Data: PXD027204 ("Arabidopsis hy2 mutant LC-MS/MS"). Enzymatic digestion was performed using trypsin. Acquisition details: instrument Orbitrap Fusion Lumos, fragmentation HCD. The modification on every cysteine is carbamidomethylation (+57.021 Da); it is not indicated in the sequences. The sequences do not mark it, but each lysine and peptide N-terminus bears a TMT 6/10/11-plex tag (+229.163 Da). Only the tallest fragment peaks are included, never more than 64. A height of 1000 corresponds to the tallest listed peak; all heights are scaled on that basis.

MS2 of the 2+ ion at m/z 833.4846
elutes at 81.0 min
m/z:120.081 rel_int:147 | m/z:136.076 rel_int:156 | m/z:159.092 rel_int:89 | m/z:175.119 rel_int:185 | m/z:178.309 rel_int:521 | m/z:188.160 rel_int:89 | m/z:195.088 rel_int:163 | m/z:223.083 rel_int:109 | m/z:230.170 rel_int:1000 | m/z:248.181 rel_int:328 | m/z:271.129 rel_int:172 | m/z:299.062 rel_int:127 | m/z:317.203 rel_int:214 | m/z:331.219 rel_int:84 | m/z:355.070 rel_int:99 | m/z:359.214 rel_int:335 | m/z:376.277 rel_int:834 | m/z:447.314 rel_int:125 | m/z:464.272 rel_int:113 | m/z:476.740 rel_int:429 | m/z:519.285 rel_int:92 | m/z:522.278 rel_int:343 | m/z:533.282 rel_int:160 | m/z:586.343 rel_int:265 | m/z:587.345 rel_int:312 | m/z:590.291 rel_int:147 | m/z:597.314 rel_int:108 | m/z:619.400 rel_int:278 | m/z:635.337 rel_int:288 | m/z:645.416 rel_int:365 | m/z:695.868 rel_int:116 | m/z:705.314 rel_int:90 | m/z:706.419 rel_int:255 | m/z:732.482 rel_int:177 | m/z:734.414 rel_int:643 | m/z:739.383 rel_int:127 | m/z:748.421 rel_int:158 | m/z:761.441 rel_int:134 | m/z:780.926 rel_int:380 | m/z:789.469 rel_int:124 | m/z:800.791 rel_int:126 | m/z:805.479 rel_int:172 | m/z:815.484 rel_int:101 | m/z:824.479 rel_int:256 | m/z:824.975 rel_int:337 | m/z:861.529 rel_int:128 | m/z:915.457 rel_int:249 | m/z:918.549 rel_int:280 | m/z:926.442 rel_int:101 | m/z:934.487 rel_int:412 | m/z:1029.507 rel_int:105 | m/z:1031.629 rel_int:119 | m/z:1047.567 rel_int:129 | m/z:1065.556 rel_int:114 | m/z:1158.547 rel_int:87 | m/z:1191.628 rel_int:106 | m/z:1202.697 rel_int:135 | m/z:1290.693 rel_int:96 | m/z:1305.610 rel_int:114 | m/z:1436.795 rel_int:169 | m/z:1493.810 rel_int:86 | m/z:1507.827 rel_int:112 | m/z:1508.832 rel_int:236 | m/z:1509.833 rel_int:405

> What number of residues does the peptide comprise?
The peptide has 12 residues.

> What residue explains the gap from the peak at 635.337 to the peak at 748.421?
The difference is 113.084, which corresponds to leucine or isoleucine (L/I), residue mass 113.084.

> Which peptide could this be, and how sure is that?
SFGNLGEIGSVK, 0.99

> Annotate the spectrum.
120.081 imm(F) | 230.170 tag ion | 317.203 b1 | 376.277 y1 | 464.272 b2 | 619.400 y4 | 635.337 b4 | 732.482 y5 | 748.421 b5 | 824.479 p-H2O²⁺ | 824.975 p-NH3²⁺ | 861.529 y6 | 918.549 y7 | 934.487 b7 | 1031.629 y8 | 1047.567 b8 | 1191.628 b10 | 1202.697 y10 | 1290.693 b11

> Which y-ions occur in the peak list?
y1, y4, y5, y6, y7, y8 and y10.

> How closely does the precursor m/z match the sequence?
Calculated m/z 833.4824 implies an error of +2.6 ppm.

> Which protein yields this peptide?
Protein OXIDATIVE STRESS 3 LIKE 4 (O3L4, Q8L9W8), residues 121 to 132 (not unique: other genes encoding it, 1).